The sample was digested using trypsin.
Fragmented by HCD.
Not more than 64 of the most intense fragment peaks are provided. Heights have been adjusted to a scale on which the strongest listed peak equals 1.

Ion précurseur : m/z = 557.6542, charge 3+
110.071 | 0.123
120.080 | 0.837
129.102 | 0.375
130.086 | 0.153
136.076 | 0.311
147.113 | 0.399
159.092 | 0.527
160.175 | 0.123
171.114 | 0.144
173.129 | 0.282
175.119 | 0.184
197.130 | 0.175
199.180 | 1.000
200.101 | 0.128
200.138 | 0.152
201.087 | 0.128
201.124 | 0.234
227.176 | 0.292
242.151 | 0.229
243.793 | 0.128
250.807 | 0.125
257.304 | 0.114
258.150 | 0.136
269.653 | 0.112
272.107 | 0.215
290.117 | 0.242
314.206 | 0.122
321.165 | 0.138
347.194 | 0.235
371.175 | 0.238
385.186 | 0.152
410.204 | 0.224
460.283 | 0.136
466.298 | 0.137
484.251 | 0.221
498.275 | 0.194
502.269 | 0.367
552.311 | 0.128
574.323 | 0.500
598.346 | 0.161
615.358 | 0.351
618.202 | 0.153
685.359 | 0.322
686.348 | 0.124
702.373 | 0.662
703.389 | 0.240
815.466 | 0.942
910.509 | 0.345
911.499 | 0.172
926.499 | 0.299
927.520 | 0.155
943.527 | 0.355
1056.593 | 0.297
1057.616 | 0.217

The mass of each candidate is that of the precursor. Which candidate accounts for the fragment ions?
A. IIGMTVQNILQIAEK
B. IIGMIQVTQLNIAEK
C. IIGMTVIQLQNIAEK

Pick C, IIGMTVIQLQNIAEK. b and y ions with a match: 6 for A, 6 for B and 10 for C.

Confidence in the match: 0.99
Explained peaks:
129.102	y1-H2O
130.086	y1-NH3
147.113	y1
171.114	internal IG
173.129	internal TV-CO
199.180	a2
201.087	internal AE
201.124	internal TV
227.176	b2
242.151	internal IQ
272.107	internal GMT-H2O
290.117	internal GMT
347.194	y3
460.283	y4
484.251	internal QLQN
498.275	b5-H2O
574.323	y5
615.358	b6
685.359	y6-NH3
702.373	y6
815.466	y7
926.499	y8-NH3
943.527	y8
1056.593	y9